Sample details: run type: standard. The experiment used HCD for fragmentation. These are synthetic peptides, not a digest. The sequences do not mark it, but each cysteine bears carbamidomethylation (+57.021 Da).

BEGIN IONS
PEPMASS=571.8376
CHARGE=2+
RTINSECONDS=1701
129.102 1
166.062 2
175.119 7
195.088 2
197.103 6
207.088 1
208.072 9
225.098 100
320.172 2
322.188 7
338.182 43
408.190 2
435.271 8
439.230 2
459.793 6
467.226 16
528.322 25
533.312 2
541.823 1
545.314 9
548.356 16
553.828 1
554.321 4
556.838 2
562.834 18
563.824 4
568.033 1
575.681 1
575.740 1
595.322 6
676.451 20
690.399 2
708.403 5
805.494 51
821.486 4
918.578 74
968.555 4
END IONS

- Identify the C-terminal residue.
  The residue is arginine (R).

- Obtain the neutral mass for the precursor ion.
  The calculation (m/z − 1.00728) × 2 returns 1141.661 Da.

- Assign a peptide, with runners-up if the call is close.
  - SHIEKLIFR, 99%

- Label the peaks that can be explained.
  175.119 is y1; 197.103 is a2; 207.088 is b2-H2O; 225.098 is b2; 320.172 is b3-H2O; 322.188 is y2; 338.182 is b3; 435.271 is y3; 439.230 is a4; 459.793 is y7(2+); 467.226 is b4; 528.322 is y8(2+); 548.356 is y4; 562.834 is precursor-H2O(2+); 595.322 is b5; 676.451 is y5; 690.399 is b6-H2O; 708.403 is b6; 805.494 is y6; 821.486 is b7; 918.578 is y7; 968.555 is b8

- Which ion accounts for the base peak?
  Identity of m/z 225.098: b2 - the first 2 residues (SH), charge 1+.

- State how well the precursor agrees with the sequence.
  The deviation from the calculated m/z of 571.8377 is -0.1 ppm.

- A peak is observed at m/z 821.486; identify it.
  The signal at m/z 821.486 is annotated b7: the first 7 residues (SHIEKLI), charge 1+.

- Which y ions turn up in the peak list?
  y1, y2, y3, y4, y5, y6, y7 and y8.